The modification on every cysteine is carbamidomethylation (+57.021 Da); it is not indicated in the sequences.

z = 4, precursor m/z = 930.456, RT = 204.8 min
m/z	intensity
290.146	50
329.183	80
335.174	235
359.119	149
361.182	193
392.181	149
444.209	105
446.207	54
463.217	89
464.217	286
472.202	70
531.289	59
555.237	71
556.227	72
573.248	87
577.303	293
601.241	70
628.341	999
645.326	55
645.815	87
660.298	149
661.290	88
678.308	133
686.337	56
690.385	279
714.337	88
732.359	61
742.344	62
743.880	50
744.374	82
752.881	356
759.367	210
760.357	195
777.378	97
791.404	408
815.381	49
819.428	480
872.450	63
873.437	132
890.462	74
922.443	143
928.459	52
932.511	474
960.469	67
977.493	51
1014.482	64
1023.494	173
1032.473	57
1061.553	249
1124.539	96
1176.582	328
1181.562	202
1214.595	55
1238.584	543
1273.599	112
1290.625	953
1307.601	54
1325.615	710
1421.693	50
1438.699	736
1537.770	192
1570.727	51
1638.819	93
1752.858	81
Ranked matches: {"[Carbamyl]-NSIMKCDVDIRKDLYANTVLSGGTTMYPGIADR with an M+1 precursor": "highly likely"}
Mods: carbamylation on the N-terminus
Calculated monoisotopic mass: 3716.7961 Da
Intensity explained: 42%
Bonds covered: 15 of 32
Precursor neutral mass: 3717.795 Da (M+1 peak)
Stretches of unproven order: N1-A16, G29-I30, D32-R33
Fragment matches:
290.146	50	y2
329.183	80	?
335.174	235	?
359.119	149	?
361.182	193	y3
392.181	149	internal DLY
444.209	105	?
446.207	54	?
463.217	89	internal DLYA
464.217	286	?
472.202	70	?
531.289	59	y5
555.237	71	?
556.227	72	?
573.248	87	?
577.303	293	?
601.241	70	?
628.341	999	y6
645.326	55	?
645.815	87	?
660.298	149	?
661.290	88	?
678.308	133	?
686.337	56	?
690.385	279	?
714.337	88	?
732.359	61	?
742.344	62	?
743.880	50	?
744.374	82	?
752.881	356	?
759.367	210	?
760.357	195	?
777.378	97	?
791.404	408	y7
815.381	49	?
819.428	480	?
872.450	63	?
873.437	132	?
890.462	74	?
922.443	143	y8
928.459	52	?
932.511	474	?
960.469	67	?
977.493	51	?
1014.482	64	?
1023.494	173	y9
1032.473	57	?
1061.553	249	?
1124.539	96	y10
1176.582	328	?
1181.562	202	y11
1214.595	55	?
1238.584	543	y12
1273.599	112	?
1290.625	953	?
1307.601	54	y13-H2O
1325.615	710	y13
1421.693	50	?
1438.699	736	y14
1537.770	192	y15
1570.727	51	?
1638.819	93	y16
1752.858	81	y17

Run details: The sample material stems from Homo sapiens. The fragments were produced by HCD.